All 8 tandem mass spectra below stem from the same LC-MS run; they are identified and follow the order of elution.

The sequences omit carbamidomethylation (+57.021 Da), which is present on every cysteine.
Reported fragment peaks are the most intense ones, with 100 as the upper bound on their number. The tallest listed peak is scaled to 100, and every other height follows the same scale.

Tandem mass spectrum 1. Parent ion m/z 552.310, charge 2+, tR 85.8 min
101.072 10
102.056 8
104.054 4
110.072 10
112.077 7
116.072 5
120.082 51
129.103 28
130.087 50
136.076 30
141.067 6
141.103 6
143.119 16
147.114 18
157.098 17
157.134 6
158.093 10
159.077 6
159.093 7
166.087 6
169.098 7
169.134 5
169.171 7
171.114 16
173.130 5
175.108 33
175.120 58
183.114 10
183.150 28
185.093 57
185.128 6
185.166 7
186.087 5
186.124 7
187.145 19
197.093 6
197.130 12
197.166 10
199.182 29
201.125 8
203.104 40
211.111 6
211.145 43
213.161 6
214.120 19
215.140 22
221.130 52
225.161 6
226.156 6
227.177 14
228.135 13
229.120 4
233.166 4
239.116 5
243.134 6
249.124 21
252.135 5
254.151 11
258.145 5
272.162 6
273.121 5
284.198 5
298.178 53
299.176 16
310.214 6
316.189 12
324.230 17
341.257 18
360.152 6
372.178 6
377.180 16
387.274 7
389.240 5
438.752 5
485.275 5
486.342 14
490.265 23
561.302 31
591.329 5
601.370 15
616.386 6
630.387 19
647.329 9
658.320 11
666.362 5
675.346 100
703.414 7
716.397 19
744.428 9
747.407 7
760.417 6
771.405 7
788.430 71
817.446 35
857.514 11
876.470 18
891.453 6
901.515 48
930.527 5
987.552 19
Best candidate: TTLLNALSDR - confident
Bond coverage: 7 of 9 | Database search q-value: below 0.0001
Explained peaks: 675.35 y6, 788.43 y7, 175.12 y1, 185.09 b2-18, 298.18 b3-18, 901.52 y8, 203.10 b2, 175.11 a2, 561.30 y5, 490.27 y4, 377.18 y3, 316.19 b3, 658.32 y6-17, 254.15 int(ALS-18), 158.09 y1-17, 771.41 y7-17, 360.15 y3-17, 272.16 int(ALS), 273.12 y2-17
Looks chimeric with: LGLTDDVIVR, charge 2, m/z 550.82; its peaks: 171.11 b2, 284.20 b3, 387.27 y3, 486.34 y4, 601.37 y5, 716.40 y6, 817.45 y7, 930.53 y8, 987.55 y9

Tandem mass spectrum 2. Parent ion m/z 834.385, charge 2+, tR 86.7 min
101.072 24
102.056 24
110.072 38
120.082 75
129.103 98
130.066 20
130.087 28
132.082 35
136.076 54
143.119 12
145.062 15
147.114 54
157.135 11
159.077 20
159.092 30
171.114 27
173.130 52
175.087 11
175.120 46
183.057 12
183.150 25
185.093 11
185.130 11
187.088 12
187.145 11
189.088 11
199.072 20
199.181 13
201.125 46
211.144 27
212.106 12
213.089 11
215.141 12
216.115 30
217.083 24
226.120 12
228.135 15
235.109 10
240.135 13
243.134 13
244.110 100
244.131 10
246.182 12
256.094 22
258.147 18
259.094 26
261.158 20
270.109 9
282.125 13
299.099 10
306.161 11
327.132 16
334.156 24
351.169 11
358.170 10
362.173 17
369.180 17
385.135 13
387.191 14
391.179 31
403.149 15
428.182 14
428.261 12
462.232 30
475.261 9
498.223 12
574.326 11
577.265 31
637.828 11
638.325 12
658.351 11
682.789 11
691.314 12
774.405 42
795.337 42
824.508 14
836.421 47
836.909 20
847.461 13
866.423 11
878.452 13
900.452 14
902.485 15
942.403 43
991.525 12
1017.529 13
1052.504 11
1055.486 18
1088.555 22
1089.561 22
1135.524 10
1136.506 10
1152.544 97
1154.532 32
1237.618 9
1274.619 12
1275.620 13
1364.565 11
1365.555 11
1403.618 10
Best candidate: LGSEEPLFSMDSNNK - confident
Bond coverage: 11 of 14 | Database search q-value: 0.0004
Explained peaks: 129.10 y1-18, 1152.54 y10, 120.08 immonium F, 147.11 y1, 942.40 y8, 795.34 y7, 577.27 y5, 462.23 y4, 130.09 y1-17, 171.11 b2, 102.06 immonium E, 261.16 y2, 258.15 b3, 1055.49 y9, 369.18 b4-18, 403.15 int(GSEE), 387.19 b4, 240.14 b3-18, 143.12 a2, 691.31 int(PLFSMD), 498.22 b5-18, 244.13 y2-17, 1135.52 y10-17, 358.17 y3-17

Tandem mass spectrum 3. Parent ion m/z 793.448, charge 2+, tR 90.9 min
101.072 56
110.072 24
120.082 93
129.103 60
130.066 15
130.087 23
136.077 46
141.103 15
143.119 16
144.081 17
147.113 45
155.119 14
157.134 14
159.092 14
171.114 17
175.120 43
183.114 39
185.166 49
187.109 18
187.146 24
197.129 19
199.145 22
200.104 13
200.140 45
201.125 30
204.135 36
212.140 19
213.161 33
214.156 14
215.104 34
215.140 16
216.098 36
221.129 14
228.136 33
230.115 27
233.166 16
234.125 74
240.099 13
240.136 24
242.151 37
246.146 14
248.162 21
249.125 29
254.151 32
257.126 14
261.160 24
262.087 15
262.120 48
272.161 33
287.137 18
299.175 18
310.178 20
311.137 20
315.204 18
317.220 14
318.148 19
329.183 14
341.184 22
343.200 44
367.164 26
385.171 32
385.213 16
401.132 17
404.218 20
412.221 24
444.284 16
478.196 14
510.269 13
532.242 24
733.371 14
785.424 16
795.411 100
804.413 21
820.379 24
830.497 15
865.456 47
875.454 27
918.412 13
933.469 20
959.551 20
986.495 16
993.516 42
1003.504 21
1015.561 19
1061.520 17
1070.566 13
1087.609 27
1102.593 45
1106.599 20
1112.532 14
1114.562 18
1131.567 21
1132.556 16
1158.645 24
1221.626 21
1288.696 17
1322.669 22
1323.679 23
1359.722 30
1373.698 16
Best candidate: VLSQAQEINLLETK - probable
Bond coverage: 7 of 13 | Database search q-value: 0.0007
Explained peaks: 129.10 y1-18, 101.07 immonium Q, 185.17 a2, 147.11 y1, 213.16 b2, 1087.61 y9, 1158.65 y10, 130.09 y1-17, 248.16 y2, 959.55 y8, 830.50 y7, 1070.57 y9-17

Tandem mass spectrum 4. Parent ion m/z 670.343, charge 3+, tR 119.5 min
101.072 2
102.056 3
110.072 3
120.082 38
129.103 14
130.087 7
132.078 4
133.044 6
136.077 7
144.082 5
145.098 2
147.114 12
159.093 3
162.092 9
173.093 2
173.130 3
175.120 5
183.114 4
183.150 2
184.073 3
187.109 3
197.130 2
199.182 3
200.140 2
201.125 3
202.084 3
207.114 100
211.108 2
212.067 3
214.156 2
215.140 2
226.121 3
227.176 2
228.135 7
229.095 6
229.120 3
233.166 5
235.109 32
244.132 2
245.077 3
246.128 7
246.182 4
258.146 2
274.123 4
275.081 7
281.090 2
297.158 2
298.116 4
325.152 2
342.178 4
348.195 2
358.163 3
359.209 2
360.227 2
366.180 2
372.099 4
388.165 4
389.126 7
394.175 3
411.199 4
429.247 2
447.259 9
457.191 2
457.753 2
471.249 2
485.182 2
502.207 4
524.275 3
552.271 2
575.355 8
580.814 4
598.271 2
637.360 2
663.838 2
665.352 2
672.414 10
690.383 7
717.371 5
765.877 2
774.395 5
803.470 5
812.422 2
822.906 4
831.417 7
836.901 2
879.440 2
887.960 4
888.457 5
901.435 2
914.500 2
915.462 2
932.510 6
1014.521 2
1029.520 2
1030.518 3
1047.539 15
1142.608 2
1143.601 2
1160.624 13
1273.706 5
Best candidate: SFLNNCLLDELDKSNVK - confident
Bond coverage: 15 of 16 | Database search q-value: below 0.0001
Explained peaks: 207.11 a2, 120.08 immonium F, 235.11 b2, 1047.54 y9, 129.10 y1-18, 1160.62 y10, 147.11 y1, 447.26 y4, 575.36 y5, 831.42 y14^2, 389.13 int(NNC), 246.13 int(CL-28), 275.08 int(NC), 228.14 int(LN), 690.38 y6, 130.09 y1-17, 229.10 int(NN), 932.51 y8, 133.04 immonium C(cam), 803.47 y7, 1273.71 y11, 774.40 y13^2, 888.46 y15^2+i, 717.37 y12^2, 580.81 y10^2, 822.91 y14-17^2, 388.17 int(NCL), 887.96 y15^2, 342.18 int(LNN), 246.18 y2, 274.12 int(CL), 199.18 int(LL-28), 245.08 int(DE), 229.12 int(LD), 524.28 y9^2, 201.13 int(LD-28), 102.06 immonium E, 358.16 int(LDE), 1030.52 y9-17, 202.08 int(SN), 184.07 int(SN-18), 227.18 int(LL), 360.23 y3, 457.75 y8-18^2, 1029.52 y9-18, 348.20 b3, 637.36 y11^2, 244.13 int(DK), 429.25 y4-18, 879.44 y15-17^2, 914.50 y8-18, 1143.60 y10-17, 1142.61 y10-18, 200.14 int(LN-28), 765.88 y13-17^2, 471.25 int(LLDE)

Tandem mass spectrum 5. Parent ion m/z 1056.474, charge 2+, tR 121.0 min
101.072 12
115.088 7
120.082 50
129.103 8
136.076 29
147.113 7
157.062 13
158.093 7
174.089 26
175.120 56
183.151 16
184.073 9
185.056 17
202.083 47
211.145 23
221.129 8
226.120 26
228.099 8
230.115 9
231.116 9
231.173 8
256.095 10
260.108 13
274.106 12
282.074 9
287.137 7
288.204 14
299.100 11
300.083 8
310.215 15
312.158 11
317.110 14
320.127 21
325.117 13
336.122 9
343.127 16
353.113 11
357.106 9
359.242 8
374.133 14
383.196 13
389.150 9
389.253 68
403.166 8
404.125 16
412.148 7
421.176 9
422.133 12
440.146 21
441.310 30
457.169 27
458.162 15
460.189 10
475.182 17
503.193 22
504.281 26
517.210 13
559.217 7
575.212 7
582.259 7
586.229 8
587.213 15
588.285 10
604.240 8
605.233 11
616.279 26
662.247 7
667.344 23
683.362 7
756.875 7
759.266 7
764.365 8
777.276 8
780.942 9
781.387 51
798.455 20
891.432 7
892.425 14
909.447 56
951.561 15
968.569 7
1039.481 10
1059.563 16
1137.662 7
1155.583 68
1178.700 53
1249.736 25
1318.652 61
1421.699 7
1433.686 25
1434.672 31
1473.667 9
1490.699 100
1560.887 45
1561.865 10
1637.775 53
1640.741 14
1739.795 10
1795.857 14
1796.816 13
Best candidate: NSDGTFGDYVFQNYDTIR - confident
Bond coverage: 15 of 17 | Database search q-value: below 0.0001
Explained peaks: 1490.70 y12, 389.25 y3, 1155.58 y9, 1318.65 y10, 175.12 y1, 909.45 y7, 1637.78 y13, 781.39 y6, 120.08 immonium F, 202.08 b2, 136.08 immonium Y, 457.17 b5-18, 504.28 y4, 174.09 a2, 1433.69 y11, 667.34 y5, 320.13 int(FGD), 185.06 b2-17, 475.18 b5, 892.43 y7-17, 317.11 b3, 288.20 y2, 1795.86 y15, 374.13 b4, 274.11 int(DGT), 101.07 immonium Q, 299.10 b3-18, 1039.48 y8-17, 256.10 int(DGT-18), 357.11 b4-17, 184.07 b2-18, 421.18 int(DGTF), 336.12 int(GDY), 1473.67 y12-17, 300.08 b3-17, 777.28 b8-17, 764.37 y6-17, 604.24 b6-18, 662.25 b7-17, 891.43 y7-18, 158.09 y1-17

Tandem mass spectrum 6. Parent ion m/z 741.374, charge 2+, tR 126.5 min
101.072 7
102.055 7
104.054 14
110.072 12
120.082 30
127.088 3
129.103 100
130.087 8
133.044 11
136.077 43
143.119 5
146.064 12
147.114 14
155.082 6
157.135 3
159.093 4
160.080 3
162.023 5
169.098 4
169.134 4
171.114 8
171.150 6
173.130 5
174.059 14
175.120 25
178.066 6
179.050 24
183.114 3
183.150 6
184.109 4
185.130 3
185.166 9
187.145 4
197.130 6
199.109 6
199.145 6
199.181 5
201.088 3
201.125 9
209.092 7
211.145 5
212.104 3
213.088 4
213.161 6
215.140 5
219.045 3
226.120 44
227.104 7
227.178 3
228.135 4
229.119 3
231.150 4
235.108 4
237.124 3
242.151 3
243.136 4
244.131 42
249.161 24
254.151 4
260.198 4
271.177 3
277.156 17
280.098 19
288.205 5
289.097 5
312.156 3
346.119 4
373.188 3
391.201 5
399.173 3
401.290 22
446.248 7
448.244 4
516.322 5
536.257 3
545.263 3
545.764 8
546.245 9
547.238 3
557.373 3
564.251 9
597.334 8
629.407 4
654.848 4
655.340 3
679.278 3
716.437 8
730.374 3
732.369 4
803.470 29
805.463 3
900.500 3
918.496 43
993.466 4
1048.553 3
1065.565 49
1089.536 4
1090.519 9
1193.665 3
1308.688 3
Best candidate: [+42.0106]-MDKFDSSLDLIR - confident
Bond coverage: 11 of 11 | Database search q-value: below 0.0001
Explained peaks: 1065.57 y9, 918.50 y8, 120.08 immonium F, 803.47 y7, 175.12 y1, 401.29 y3, 174.06 b1, 104.05 immonium M, 146.06 a1, 546.25 b4-18, 564.25 b4, 716.44 y6, 597.33 y10^2, 391.20 int(DKF), 288.21 y2, 516.32 y4, 629.41 y5, 654.85 y11^2, 732.37 precursor-18^2, 1193.67 y10, 679.28 b5, 271.18 y2-17, 1308.69 y11, 536.26 a4, 399.17 b3-18

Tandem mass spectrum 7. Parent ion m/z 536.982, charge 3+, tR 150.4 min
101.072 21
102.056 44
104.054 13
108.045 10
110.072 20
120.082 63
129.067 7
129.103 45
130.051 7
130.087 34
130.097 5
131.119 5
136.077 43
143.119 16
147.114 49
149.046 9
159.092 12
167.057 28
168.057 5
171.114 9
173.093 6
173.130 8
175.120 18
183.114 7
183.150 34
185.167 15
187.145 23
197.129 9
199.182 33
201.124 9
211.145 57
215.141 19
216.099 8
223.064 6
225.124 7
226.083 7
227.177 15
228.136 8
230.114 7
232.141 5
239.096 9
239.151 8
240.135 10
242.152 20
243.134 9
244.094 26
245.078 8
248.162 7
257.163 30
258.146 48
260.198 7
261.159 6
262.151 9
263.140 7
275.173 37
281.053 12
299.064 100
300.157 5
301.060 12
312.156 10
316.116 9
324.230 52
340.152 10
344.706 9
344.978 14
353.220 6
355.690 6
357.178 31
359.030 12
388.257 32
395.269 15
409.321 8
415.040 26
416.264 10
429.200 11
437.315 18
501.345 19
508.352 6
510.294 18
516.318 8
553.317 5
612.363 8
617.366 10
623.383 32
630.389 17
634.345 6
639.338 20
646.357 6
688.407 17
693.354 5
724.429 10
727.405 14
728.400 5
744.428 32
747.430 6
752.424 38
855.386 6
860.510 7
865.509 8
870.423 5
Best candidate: IPIIADELNELIQK - confident
Bond coverage: 12 of 13 | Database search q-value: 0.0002
Explained peaks: 211.15 b2, 324.23 b3, 147.11 y1, 258.15 y2-17, 129.10 y1-18, 102.06 immonium E, 752.42 b7, 275.17 y2, 183.15 a2, 130.09 y1-17, 388.26 y3, 623.38 b6, 744.43 y6, 357.18 int(ELN), 257.16 y2-18, 101.07 immonium Q, 639.34 int(PIIADE), 501.35 y4, 510.29 int(PIIAD), 437.32 b4, 630.39 y5, 395.27 int(PIIA), 727.41 y6-17, 429.20 int(IADE), 724.43 a7, 316.12 int(ADE), 409.32 a4, 865.51 b8, 508.35 b5, 300.16 int(IAD)

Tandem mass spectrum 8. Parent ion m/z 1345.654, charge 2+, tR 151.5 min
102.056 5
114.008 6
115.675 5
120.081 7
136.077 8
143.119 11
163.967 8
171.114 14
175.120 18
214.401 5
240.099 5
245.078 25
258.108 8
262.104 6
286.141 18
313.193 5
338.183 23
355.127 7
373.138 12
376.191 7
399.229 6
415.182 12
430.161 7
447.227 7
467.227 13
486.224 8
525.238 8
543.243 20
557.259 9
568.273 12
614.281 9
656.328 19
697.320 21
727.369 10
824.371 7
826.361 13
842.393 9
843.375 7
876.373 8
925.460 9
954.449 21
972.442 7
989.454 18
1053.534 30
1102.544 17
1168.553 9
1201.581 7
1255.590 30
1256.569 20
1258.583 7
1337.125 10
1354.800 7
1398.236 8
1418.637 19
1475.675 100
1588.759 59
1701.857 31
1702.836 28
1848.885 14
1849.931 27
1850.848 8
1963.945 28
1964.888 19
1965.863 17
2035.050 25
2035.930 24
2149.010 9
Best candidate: GIDEQLADFIIGYSDVKEETEYR - confident
Bond coverage: 21 of 22 | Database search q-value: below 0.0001
Explained peaks: 1475.68 y12, 1588.76 y13, 1701.86 y14, 1255.59 y10, 1053.53 y8, 1963.95 y16, 245.08 int(DE), 338.18 y2, 697.32 y5, 954.45 y7, 543.24 b5, 1418.64 y11, 656.33 b6, 286.14 b3, 989.45 b9, 175.12 y1, 1102.54 b10, 1848.89 y15, 171.11 b2, 826.36 y6, 467.23 y3, 568.27 y4, 373.14 int(DEQ), 415.18 b4, 143.12 a2, 727.37 b7, 1337.13 precursor-17^2, 842.39 b8, 1168.55 y9, 136.08 immonium Y, 525.24 b5-18, 486.22 int(IDEQ), 258.11 int(EQ), 824.37 b8-18, 120.08 immonium F, 376.19 int(DFI), 1258.58 b22^2, 972.44 b9-17, 355.13 int(DEQ-18), 447.23 int(LADF), 102.06 immonium E, 240.10 int(EQ-18)

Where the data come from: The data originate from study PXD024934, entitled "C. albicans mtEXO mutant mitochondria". The sample was obtained from Candida albicans. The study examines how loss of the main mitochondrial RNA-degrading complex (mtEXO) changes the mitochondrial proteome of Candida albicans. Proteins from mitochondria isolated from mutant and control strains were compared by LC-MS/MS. The sample: material: isolated mitochondria; extract: FASP trypsin digest. Protein digestion was performed with trypsin. Acquisition: HCD on LTQ Orbitrap Elite.